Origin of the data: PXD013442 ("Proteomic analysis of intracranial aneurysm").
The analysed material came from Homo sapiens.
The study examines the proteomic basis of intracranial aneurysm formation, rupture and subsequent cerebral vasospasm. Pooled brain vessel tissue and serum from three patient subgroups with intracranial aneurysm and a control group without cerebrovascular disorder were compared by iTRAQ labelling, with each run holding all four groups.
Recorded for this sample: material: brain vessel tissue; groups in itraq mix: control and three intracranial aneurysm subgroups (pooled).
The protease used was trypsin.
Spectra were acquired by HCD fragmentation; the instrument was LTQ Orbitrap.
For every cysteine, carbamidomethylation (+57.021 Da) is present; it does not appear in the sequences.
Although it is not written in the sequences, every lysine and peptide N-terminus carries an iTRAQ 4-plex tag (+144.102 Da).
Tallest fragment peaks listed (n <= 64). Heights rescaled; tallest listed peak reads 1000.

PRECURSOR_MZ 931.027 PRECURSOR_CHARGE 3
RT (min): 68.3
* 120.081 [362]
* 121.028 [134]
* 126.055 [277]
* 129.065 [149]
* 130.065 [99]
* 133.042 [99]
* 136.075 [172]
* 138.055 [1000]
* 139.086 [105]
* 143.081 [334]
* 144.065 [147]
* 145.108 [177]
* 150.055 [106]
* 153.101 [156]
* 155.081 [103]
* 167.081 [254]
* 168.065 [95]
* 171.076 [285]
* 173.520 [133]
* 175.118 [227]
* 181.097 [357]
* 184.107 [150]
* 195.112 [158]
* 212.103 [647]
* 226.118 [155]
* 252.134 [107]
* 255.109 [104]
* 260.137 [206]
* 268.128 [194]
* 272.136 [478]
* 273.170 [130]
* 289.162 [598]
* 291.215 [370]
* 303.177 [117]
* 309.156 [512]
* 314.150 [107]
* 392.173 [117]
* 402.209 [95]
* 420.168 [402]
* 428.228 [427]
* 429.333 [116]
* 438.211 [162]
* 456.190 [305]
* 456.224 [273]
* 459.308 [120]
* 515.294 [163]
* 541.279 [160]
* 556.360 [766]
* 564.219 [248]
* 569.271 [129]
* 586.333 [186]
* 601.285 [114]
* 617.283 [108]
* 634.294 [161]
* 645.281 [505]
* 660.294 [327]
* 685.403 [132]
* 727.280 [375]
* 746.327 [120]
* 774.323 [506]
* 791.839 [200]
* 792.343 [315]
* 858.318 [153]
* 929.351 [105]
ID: DCPQECDCPPNFPTAMYCDNR (confidence 99%)
Mods: only the fixed ones | Elemental formula: C110[13C]3H167N32[15N]O40S5 | Backbone bonds with an ion: 11 of 20 | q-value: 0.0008 | Organism: Homo sapiens | Observed mass: 2790.059 Da | Stretches of unproven order: P3-Q4, C6-C8, P9-T14, C18-D19
Identified fragments:
120.08  imm. F
133.04  imm. C(cam)
136.08  imm. Y
145.11  cleaved tag
175.12  y1
260.14  b1
272.14  y2-NH3
289.16  y2
309.16  internal PPN
392.17  a2
420.17  b2
456.22  internal PPNF
564.22  y4
617.28  a4
645.28  b4
727.28  y5
746.33  a5
774.32  b5
791.84  y13++
792.34  y13++ iso1
858.32  y6
929.35  y7